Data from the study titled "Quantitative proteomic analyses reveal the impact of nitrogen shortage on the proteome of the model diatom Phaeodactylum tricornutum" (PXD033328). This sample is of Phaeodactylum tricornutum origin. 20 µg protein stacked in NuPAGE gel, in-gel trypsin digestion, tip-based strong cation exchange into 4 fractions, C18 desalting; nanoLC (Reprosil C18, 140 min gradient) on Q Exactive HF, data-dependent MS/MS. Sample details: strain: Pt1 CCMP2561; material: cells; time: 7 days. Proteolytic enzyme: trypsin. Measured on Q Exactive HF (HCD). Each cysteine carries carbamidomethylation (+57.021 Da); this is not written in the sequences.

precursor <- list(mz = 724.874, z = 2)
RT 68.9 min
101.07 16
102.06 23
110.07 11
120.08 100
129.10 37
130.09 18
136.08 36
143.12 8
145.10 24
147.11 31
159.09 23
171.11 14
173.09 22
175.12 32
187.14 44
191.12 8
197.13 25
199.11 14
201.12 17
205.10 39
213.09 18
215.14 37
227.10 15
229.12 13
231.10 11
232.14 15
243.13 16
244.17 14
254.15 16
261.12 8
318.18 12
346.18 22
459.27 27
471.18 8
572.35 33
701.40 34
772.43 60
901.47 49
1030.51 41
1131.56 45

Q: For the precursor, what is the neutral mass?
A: The neutral mass is 1447.733 Da, from (m/z − 1.00728) × 2.

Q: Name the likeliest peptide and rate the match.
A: FGLTEEAEIINGR, confident

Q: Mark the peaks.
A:
102.06 Imm-E
120.08 Imm-F
143.12 internal GL-CO
171.11 internal GL
175.12 y1
187.14 internal LT-CO
197.13 internal LT-H2O
205.10 b2
213.09 internal TE-H2O
215.14 internal LT
231.10 internal TE
232.14 y2
243.13 internal EI
318.18 b3
346.18 y3
459.27 y4
572.35 y5
701.40 y6
772.43 y7
901.47 y8
1030.51 y9
1131.56 y10

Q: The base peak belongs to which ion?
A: m/z: 120.08 | Ion: Imm-F | Description: the immonium ion of phenylalanine

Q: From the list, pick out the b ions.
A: b2 and b3.